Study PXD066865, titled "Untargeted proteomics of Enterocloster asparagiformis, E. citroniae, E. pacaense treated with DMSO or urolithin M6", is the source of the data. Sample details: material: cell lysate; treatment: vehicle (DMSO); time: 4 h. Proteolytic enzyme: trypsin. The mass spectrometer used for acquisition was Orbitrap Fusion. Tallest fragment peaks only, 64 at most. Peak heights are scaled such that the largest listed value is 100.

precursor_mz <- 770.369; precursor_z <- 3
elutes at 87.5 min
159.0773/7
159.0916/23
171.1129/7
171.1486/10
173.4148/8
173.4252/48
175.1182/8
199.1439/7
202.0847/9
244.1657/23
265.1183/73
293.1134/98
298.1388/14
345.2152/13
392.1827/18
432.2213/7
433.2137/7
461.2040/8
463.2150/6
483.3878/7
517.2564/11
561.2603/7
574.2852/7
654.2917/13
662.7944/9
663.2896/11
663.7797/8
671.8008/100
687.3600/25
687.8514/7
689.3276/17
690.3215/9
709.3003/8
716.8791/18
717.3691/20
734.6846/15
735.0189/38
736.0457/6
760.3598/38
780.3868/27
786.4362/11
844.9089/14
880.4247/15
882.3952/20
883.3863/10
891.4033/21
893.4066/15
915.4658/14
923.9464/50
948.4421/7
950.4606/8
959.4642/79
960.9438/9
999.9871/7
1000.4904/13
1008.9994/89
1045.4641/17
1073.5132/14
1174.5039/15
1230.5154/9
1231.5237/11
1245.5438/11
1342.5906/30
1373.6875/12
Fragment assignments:
m/z 159.0773: AS internal
m/z 159.0916: immonium W
m/z 171.1129: VA internal
m/z 244.1657: y2
m/z 265.1183: a2
m/z 293.1134: b2
m/z 345.2152: y3
m/z 392.1827: b3
m/z 463.2150: b4
m/z 517.2564: y5
m/z 687.3600: y7
m/z 780.3868: y14++
m/z 786.4362: y8
m/z 844.9089: y15++
m/z 880.4247: y16++
m/z 915.4658: y9
m/z 923.9464: y17++
m/z 950.4606: y18-H2O++
m/z 959.4642: y18++
m/z 999.9871: y19-H2O++
m/z 1000.4904: y19-NH3++
m/z 1008.9994: y19++
m/z 1073.5132: y20++
m/z 1373.6875: y13
Best candidate: YEVASAEWTNDKEVGIGDTPK
P(correct): 99%
Intensity explained: 51%